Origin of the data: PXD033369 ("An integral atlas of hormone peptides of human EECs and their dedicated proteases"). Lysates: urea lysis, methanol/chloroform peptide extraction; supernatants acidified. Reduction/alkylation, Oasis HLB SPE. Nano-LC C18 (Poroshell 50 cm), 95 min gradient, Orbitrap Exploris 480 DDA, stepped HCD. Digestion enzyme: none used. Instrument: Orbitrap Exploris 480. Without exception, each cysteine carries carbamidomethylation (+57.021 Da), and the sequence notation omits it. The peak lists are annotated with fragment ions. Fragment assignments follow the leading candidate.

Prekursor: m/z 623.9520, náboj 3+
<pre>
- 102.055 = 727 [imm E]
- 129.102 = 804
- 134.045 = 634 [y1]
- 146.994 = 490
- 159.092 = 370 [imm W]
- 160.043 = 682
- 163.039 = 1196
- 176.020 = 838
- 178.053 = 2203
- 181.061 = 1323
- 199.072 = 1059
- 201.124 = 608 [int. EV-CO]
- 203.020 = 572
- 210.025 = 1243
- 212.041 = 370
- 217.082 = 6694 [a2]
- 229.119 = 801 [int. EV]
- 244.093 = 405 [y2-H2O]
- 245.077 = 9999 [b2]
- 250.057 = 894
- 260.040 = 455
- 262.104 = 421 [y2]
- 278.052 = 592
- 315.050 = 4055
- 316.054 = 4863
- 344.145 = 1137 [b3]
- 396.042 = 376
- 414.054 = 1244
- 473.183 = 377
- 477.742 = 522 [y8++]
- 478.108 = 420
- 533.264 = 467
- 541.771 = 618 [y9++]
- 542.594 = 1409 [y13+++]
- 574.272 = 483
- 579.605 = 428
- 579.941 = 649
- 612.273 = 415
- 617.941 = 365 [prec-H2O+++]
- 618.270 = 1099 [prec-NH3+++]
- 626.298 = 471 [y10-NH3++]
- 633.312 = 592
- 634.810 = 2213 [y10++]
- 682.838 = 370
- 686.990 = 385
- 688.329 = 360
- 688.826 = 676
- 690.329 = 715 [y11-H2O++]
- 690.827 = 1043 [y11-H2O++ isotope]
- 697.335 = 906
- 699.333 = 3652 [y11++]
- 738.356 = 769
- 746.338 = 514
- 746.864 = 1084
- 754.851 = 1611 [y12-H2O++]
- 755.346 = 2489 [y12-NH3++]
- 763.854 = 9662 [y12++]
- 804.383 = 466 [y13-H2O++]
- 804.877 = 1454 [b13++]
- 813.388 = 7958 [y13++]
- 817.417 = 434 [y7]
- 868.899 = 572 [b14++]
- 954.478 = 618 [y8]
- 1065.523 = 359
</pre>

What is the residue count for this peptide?
The peptide has 15 residues.

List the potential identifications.
DEVEEWQHRAKEAQD [99%]